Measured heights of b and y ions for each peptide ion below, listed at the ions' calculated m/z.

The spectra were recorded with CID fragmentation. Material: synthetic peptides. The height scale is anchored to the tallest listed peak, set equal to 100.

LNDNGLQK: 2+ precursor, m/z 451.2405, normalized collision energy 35
147.113 ... 9 y(1)
223.142 ... 1 y(4)++
228.134 ... 84 b(2)
275.171 ... 4 y(2)
280.164 ... 1 y(5)++
337.677 ... 100 y(6)++
343.161 ... 13 b(3)
388.255 ... 5 y(3)
394.698 ... 44 y(7)++
445.277 ... 67 y(4)
457.204 ... 7 b(4)
514.226 ... 3 b(5)
559.320 ... 7 y(5)
627.310 ... 2 b(6)
674.347 ... 94 y(6)
755.368 ... 20 b(7)
788.390 ... 36 y(7)

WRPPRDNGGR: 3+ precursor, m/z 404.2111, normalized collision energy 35
116.574 ... 1 y(2)++
145.085 ... 1 y(3)++
172.097 ... 1 b(2)++
175.119 ... 5 y(1)
202.106 ... 1 y(4)++
220.624 ... 1 b(3)++
232.140 ... 1 y(2)
259.620 ... 1 y(5)++
269.150 ... 1 b(4)++
289.162 ... 5 y(3)
337.670 ... 3 y(6)++
343.188 ... 26 b(2)
347.201 ... 11 b(5)++
386.196 ... 22 y(7)++
403.205 ... 1 y(4)
434.723 ... 100 y(8)++
440.240 ... 2 b(3)
461.736 ... 3 b(7)++
490.246 ... 3 b(8)++
512.773 ... 1 y(9)++
518.232 ... 18 y(5)
518.757 ... 18 b(9)++
537.293 ... 1 b(4)
674.333 ... 1 y(6)
693.394 ... 1 b(5)
771.386 ... 1 y(7)
808.421 ... 1 b(6)
868.438 ... 1 y(8)

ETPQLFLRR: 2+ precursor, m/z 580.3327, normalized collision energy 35
175.119 ... 6 y(1)
231.098 ... 1 b(2)
296.190 ... 1 y(4)++
328.150 ... 1 b(3)
331.220 ... 1 y(2)
352.732 ... 1 y(5)++
416.761 ... 1 y(6)++
444.304 ... 3 y(3)
465.288 ... 54 y(7)++
515.811 ... 100 y(8)++
569.293 ... 1 b(5)
591.373 ... 3 y(4)
704.457 ... 2 y(5)
716.361 ... 1 b(6)
829.445 ... 1 b(7)
832.515 ... 1 y(6)
929.568 ... 2 y(7)
985.547 ... 15 b(8)

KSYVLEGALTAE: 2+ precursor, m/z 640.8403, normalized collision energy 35
216.134 ... 1 b(2)
219.098 ... 18 y(2)
320.145 ... 22 y(3)
379.198 ... 3 b(3)
389.211 ... 1 b(7)++
433.229 ... 24 y(4)
478.266 ... 59 b(4)
481.271 ... 9 b(9)++
504.266 ... 8 y(5)
531.795 ... 21 b(10)++
561.288 ... 32 y(6)
567.314 ... 100 b(11)++
591.350 ... 36 b(5)
690.330 ... 24 y(7)
720.393 ... 39 b(6)
777.414 ... 7 b(7)
803.415 ... 28 y(8)
848.451 ... 29 b(8)
902.483 ... 8 y(9)
961.535 ... 48 b(9)
1062.583 ... 44 b(10)
1065.546 ... 3 y(10)
1133.620 ... 39 b(11)
1152.578 ... 1 y(11)

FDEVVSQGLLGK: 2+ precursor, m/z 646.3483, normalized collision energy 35
204.134 ... 9 y(2)
263.103 ... 15 b(2)
308.195 ... 1 y(6)++
317.218 ... 17 y(3)
351.711 ... 2 y(7)++
392.145 ... 24 b(3)
401.245 ... 22 y(8)++
430.302 ... 6 y(4)
487.324 ... 28 y(5)
491.214 ... 35 b(4)
515.301 ... 18 y(10)++
572.814 ... 14 y(11)++
590.282 ... 46 b(5)
615.382 ... 37 y(6)
677.314 ... 12 b(6)
702.414 ... 97 y(7)
801.483 ... 100 y(8)
805.373 ... 18 b(7)
862.394 ... 7 b(8)
900.551 ... 26 y(9)
975.478 ... 14 b(9)
1029.594 ... 20 y(10)
1088.562 ... 34 b(10)
1144.621 ... 10 y(11)
1145.584 ... 19 b(11)

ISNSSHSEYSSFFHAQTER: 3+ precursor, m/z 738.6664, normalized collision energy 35
267.138 ... 1 y(4)++
304.162 ... 3 y(2)
313.648 ... 1 b(6)++
315.166 ... 2 b(3)
357.164 ... 1 b(7)++
371.186 ... 26 y(6)++
402.198 ... 3 b(4)
405.209 ... 11 y(3)
444.720 ... 12 y(7)++
489.230 ... 4 b(5)
503.217 ... 1 b(9)++
518.254 ... 11 y(8)++
533.268 ... 33 y(4)
561.770 ... 13 y(9)++
590.249 ... 5 b(11)++
604.305 ... 100 y(5)
605.286 ... 51 y(10)++
626.289 ... 13 b(6)
663.784 ... 6 b(12)++
686.818 ... 38 y(11)++
713.321 ... 8 b(7)
741.364 ... 13 y(6)
751.339 ... 13 y(12)++
794.855 ... 82 y(13)++
805.847 ... 45 b(14)++
841.366 ... 23 b(15)++
842.364 ... 15 b(8)
863.384 ... 99 y(14)++
888.432 ... 44 y(7)
905.395 ... 15 b(16)++
906.900 ... 73 y(15)++
950.416 ... 49 y(16)++
955.919 ... 4 b(17)++
1005.427 ... 8 b(9)
1007.438 ... 57 y(17)++
1020.440 ... 28 b(18)++
1035.501 ... 10 y(8)
1050.954 ... 16 y(18)++
1092.459 ... 5 b(10)
1122.533 ... 7 y(9)
1179.491 ... 6 b(11)
1209.565 ... 7 y(10)
1326.560 ... 8 b(12)
1372.628 ... 3 y(11)
1473.628 ... 17 b(13)
1501.671 ... 2 y(12)
1588.703 ... 2 y(13)
1610.687 ... 1 b(14)
1681.724 ... 1 b(15)
1725.762 ... 1 y(14)
1809.783 ... 1 b(16)

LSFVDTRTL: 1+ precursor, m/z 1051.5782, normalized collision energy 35
348.192 ... 1 b(3)
389.251 ... 1 y(3)
447.260 ... 1 b(4)
490.298 ... 100 y(4)
562.287 ... 1 b(5)
605.325 ... 2 y(5)
663.335 ... 1 b(6)
704.394 ... 1 y(6)
819.436 ... 19 b(7)
851.462 ... 3 y(7)
920.484 ... 11 b(8)
938.494 ... 30 y(8)

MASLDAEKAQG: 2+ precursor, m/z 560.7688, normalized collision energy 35
203.085 ... 7 b(2)
204.098 ... 6 y(2)
275.135 ... 4 y(3)
290.117 ... 8 b(3)
302.158 ... 1 y(6)++
403.201 ... 18 b(4)
403.230 ... 18 y(4)
416.214 ... 8 y(8)++
423.705 ... 4 b(8)++
459.223 ... 8 b(9)++
459.730 ... 12 y(9)++
495.249 ... 9 y(10)++
518.228 ... 18 b(5)
523.253 ... 100 b(10)++
532.273 ... 28 y(5)
589.265 ... 6 b(6)
603.310 ... 25 y(6)
718.308 ... 52 b(7)
718.337 ... 52 y(7)
831.421 ... 11 y(8)
846.403 ... 9 b(8)
917.440 ... 32 b(9)
918.453 ... 33 y(9)
989.490 ... 3 y(10)
1045.498 ... 1 b(10)

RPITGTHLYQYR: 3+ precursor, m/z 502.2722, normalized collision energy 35
175.119 ... 2 y(1)
184.126 ... 1 b(3)++
233.624 ... 1 y(3)++
254.161 ... 1 b(2)
263.161 ... 1 b(5)++
313.685 ... 1 b(6)++
315.156 ... 1 y(4)++
338.182 ... 7 y(2)
367.245 ... 1 b(3)
371.698 ... 3 y(5)++
382.214 ... 91 b(7)++
438.756 ... 33 b(8)++
440.227 ... 19 y(6)++
466.241 ... 25 y(3)
468.293 ... 3 b(4)
490.751 ... 12 y(7)++
519.262 ... 1 y(8)++
520.288 ... 6 b(9)++
525.314 ... 3 b(5)
584.317 ... 8 b(10)++
626.328 ... 36 y(10)++
626.362 ... 36 b(6)
629.304 ... 100 y(4)
665.849 ... 3 b(11)++
674.854 ... 13 y(11)++
742.388 ... 58 y(5)
763.421 ... 22 b(7)
876.505 ... 1 b(8)
879.447 ... 2 y(6)
980.495 ... 1 y(7)
1037.516 ... 1 y(8)
1039.568 ... 1 b(9)
1138.564 ... 1 y(9)
1167.627 ... 1 b(10)
1251.648 ... 1 y(10)